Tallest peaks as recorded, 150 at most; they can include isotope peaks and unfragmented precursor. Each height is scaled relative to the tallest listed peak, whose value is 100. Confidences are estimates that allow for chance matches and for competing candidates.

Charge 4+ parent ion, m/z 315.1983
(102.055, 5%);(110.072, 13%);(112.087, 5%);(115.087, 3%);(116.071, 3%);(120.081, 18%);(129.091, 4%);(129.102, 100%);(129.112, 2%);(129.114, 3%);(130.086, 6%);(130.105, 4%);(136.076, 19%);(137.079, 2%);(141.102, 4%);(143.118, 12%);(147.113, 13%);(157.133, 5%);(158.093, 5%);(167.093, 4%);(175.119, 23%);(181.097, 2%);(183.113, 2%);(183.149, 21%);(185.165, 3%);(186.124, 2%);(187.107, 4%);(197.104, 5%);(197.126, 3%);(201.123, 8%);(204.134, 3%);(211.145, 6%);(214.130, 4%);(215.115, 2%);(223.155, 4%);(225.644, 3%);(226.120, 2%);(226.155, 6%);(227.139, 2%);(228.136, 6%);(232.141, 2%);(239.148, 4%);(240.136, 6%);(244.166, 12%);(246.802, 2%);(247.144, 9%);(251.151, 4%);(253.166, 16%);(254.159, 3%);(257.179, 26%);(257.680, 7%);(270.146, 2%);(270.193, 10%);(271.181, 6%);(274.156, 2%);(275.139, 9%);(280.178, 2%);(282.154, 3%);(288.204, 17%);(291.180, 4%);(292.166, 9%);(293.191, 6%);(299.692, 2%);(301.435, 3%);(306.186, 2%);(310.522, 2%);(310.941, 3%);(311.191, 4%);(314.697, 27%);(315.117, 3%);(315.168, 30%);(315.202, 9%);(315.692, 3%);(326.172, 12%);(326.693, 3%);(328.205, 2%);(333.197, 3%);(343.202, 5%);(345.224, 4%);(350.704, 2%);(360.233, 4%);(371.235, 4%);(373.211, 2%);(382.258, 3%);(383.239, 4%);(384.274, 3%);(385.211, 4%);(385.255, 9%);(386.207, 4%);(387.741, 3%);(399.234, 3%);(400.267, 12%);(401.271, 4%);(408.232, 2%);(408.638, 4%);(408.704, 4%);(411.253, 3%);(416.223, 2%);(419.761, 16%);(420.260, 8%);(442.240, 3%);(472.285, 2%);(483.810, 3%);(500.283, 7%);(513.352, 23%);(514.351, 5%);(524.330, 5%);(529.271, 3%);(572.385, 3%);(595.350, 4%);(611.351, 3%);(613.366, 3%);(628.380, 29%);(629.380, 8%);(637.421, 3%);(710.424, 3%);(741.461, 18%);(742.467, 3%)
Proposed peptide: KYKPLDLRPK
Estimated confidence: 0.99
Modifications: none | Monoisotopic mass: 1256.7605 Da | Cleavages seen: 8 of 9 | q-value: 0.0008 | Protein: Large ribosomal subunit protein uL29 (RPL35, A0A9L0S7Z8) | Protein positions: 103-112 | Protein's organism: Equus caballus | Precursor neutral mass: 1256.764 Da
Peak assignments: imm(R-NH3) = 112.087; y1-H2O = 129.102; imm(R) = 129.114; y1-NH3 = 130.086; imm(Y) = 136.076; imm(Y) isotope = 137.079; y1 = 147.113; y2-H2O = 226.155; y2-NH3 = 227.139; y2 = 244.166; y4^2 = 257.179; y4^2 isotope = 257.680; b2-H2O = 274.156; b2-NH3 = 275.139; y7^3 = 280.178; b2 = 292.166; parent-NH3^4 = 310.941; parent-NH3^4 isotope = 311.191; PLD internal = 326.172; y6^2 = 371.235; y3-H2O = 382.258; y3-NH3 = 383.239; y3 = 400.267; y3 isotope = 401.271; y7^2 = 419.761; y7^2 isotope = 420.260; y8^2 = 483.810; b4-NH3 = 500.283; y4 = 513.352; y4 isotope = 514.351; y5-NH3 = 611.351; b5-NH3 = 613.366; y5 = 628.380; y5 isotope = 629.380; y6 = 741.461; y6 isotope = 742.467

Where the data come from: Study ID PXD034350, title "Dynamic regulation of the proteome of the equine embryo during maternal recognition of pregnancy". Species sampled: Equus caballus. Sample details: material: embryo (conceptus). Cleaved with trypsin. Mass spectrometer Q Exactive HF, fragmentation HCD.